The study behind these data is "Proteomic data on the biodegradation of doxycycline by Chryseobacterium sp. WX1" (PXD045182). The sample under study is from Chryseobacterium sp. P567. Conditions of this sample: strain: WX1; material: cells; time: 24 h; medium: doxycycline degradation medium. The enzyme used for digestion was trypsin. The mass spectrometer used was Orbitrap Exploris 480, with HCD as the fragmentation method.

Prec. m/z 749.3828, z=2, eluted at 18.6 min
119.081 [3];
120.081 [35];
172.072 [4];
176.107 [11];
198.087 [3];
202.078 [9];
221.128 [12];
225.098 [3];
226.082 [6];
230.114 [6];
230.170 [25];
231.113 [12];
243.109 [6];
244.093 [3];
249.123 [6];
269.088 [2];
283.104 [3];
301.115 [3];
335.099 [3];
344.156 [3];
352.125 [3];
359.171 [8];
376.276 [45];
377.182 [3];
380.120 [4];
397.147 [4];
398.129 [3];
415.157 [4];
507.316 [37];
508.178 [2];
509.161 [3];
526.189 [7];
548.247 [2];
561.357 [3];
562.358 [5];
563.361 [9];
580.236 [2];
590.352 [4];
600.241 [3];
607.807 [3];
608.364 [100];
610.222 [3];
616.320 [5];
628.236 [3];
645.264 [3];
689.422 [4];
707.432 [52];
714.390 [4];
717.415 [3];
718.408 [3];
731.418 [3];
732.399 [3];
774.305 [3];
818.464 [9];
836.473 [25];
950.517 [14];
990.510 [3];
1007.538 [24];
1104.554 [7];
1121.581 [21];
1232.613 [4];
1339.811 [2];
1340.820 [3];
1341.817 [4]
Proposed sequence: FTQNGNEVTMK(+229.16) [0.99]
Precursor mass error: +1.0 ppm
Intensity explained: 81%
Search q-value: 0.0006
Protein: Superoxide dismutase family protein (EU348_19070, A0A411DS59)
Protein positions: 41-51
Residues the ladder does not order: F1-T2
Marked peaks: [(376.276, "y(1)"), (507.316, "y(2)"), (608.364, "y(3)"), (707.432, "y(4)"), (836.473, "y(5)"), (950.517, "y(6)"), (1007.538, "y(7)"), (1121.581, "y(8)"), (249.123, "b(2)"), (377.182, "b(3)"), (548.247, "b(5)"), (590.352, "y(3)-H2O"), (689.422, "y(4)-H2O"), (818.464, "y(5)-H2O"), (990.510, "y(7)-NH3"), (1104.554, "y(8)-NH3"), (1232.613, "y(9)-NH3"), (616.320, "y(9)-H2O++"), (231.113, "b(2)-H2O"), (359.171, "b(3)-H2O"), (645.264, "b(6)-NH3"), (774.305, "b(7)-NH3"), (221.128, "a(2)"), (172.072, "internal NG"), (226.082, "internal NE-H2O"), (230.114, "internal TQ"), (243.109, "internal QN"), (244.093, "internal NE"), (283.104, "internal GNE-H2O"), (301.115, "internal GNE"), (344.156, "internal TQN"), (415.157, "internal NGNE"), (120.081, "immonium F"), (230.170, "intact tag")]